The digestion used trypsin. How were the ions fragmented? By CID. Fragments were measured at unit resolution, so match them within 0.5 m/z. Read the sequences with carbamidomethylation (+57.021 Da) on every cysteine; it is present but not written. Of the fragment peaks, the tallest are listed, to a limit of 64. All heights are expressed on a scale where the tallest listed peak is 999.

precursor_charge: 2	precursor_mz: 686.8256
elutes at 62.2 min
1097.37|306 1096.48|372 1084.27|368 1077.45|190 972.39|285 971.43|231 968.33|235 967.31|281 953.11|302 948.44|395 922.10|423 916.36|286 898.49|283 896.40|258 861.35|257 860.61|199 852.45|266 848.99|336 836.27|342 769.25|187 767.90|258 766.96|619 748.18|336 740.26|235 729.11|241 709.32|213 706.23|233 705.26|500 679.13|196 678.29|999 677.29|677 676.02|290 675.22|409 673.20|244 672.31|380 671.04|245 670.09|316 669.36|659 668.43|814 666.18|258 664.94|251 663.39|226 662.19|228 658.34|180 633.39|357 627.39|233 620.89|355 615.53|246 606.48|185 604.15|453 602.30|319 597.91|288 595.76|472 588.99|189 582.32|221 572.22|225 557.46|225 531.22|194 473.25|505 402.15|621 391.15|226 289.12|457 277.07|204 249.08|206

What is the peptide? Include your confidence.
IYEMMTMALGGR - 99%

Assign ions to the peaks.
668.43 [b5] | 402.15 [y4] | 473.25 [y5] | 705.26 [y7] | 289.12 [y3] | 604.15 [y6] | 1096.48 [y10] | 1084.27 [b9] | 836.27 [y8] | 1097.37 [y10 iso1] | 967.31 [y9] | 706.23 [y7 iso1] | 971.43 [b8] | 249.08 [a2] | 277.07 [b2] | 769.25 [b6]